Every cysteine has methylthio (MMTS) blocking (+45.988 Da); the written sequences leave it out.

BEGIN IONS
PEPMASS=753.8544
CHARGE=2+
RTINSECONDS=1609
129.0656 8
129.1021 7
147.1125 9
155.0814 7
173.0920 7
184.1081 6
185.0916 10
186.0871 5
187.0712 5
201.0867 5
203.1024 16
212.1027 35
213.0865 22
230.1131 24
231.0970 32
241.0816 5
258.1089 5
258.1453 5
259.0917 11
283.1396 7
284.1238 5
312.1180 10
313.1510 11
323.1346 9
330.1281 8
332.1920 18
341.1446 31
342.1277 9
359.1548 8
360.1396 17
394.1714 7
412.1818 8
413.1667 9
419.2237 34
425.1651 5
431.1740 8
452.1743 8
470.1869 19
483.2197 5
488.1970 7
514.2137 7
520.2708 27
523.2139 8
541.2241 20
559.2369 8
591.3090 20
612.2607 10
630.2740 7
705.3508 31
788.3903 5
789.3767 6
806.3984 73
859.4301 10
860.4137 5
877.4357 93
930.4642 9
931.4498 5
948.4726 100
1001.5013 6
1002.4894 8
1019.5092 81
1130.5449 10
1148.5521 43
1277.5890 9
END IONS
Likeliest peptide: GATEEAAATNATSGQK (confidence 0.99)
Error: -1.0 ppm | Explained intensity: 89% | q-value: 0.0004 | Protein match: WD repeat-containing protein 74 (AXG93_1842s1160, A0A176WGD3) | Protein positions: 422-437 | Protein's organism: Marchantia polymorpha | Peptide ends: one end was not made by the enzyme | Stretches of unproven order: G1-A2, G14-Q15
Matched peaks: 129.07: b2 | 129.10: y1-H2O | 147.11: y1 | 155.08: internal-AT-H2O | 173.09: internal-AT | 186.09: internal-NA | 201.09: internal-EA | 203.10: internal-TE-CO | 212.10: b3-H2O | 213.09: internal-TE-H2O | 230.11: b3 | 231.10: internal-TE | 241.08: internal-EE-H2O | 258.15: y2-NH3 | 259.09: internal-EE | 312.12: internal-EEA-H2O | 330.13: internal-EEA | 332.19: y3 | 341.14: b4-H2O | 342.13: internal-TEE-H2O | 359.15: b4 | 360.14: internal-TEE | 419.22: y4 | 431.17: internal-ATEE | 470.19: b5-H2O | 488.20: b5 | 520.27: y5 | 541.22: b6-H2O | 559.24: b6 | 591.31: y6 | 612.26: b7-H2O | 630.27: b7 | 705.35: y7 | 788.39: y8-H2O | 789.38: y8-NH3 | 806.40: y8 | 859.43: y9-H2O | 860.41: y9-NH3 | 877.44: y9 | 930.46: y10-H2O | 931.45: y10-NH3 | 948.47: y10 | 1001.50: y11-H2O | 1002.49: y11-NH3 | 1019.51: y11 | 1130.54: y12-H2O | 1148.55: y12 | 1277.59: y13

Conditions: Sample origin: Marchantia polymorpha. The enzyme used for digestion was trypsin. MS/MS on Orbitrap Exploris 480, fragmentation by HCD.